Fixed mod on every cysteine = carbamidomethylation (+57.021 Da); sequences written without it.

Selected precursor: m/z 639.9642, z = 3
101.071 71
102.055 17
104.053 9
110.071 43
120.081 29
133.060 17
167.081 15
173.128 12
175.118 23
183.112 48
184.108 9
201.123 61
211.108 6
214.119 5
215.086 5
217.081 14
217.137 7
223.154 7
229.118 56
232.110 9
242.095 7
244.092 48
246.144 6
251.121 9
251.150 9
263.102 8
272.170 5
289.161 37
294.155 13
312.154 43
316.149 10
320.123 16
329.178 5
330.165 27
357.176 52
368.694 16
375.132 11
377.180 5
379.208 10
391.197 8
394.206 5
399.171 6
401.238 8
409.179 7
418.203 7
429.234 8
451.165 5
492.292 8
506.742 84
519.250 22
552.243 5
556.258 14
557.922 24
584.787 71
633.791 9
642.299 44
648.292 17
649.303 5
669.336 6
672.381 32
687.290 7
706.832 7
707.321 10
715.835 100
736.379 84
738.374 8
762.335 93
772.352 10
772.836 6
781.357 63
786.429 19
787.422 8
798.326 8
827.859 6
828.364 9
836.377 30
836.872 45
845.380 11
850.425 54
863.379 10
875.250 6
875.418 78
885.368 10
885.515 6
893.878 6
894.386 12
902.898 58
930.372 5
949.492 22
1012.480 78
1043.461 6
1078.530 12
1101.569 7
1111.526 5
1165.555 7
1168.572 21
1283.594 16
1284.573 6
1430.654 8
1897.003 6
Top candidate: IDQMFDGVHINETENR 99%
Modified residues: none
Chemical formula: C80H124N24O29S
Calculated monoisotopic mass: 1916.8687 Da
Error: +1.1 ppm
Explained intensity: 67%
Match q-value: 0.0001
Observed mass: 1916.871 Da
Residues the ladder does not order: G7-V8
Ion assignments: 715.835 is y12^2, 762.335 is y6, 506.742 is y8^2, 875.418 is y7, 1012.480 is y8, 101.071 is imm(Q), 584.787 is y10^2, 781.357 is y13^2, 201.123 is a2, 902.898 is y15^2, 229.118 is b2, 357.176 is b3, 244.092 is internal-DQ, 836.872 is y14-17^2, 642.299 is y11^2, 110.071 is imm(H), 289.161 is y2, 836.377 is y14-18^2, 120.081 is imm(F), 175.118 is y1, 519.250 is y4, 1168.572 is y10, 102.055 is imm(E), 648.292 is y5, 320.123 is internal-FDG, 1283.594 is y11, 294.155 is internal-GVH, 894.386 is y15-17^2, 375.132 is internal-DQM, 845.380 is y14^2, 772.352 is y13-18^2, 863.379 is b15-18^2, 707.321 is y12-17^2, 633.791 is y11-17^2, 251.150 is internal-HI, 251.121 is y4-18^2, 104.053 is imm(M), 263.102 is internal-FD, 1430.654 is y12, 409.179 is internal-DGVH, 223.154 is internal-HI-28, 706.832 is y12-18^2, 418.203 is y3, 772.836 is y13-17^2, 1043.461 is b9, 211.108 is b2-18, 329.178 is a3, 451.165 is internal-MFDG

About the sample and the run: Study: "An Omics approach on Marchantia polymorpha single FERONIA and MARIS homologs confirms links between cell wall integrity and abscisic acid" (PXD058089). Sample organism: Marchantia polymorpha. Experimental condition: run type: fraction series; material: thallus with rhizoids; pooled conditions: Tak-1, Tak-2, Mpfer-1, Mpmri-1; extract: strong cation exchange fractionation; fraction: SCX fraction 7. The proteins were cleaved with trypsin. Instrument: Q Exactive Plus; fragmentation: HCD.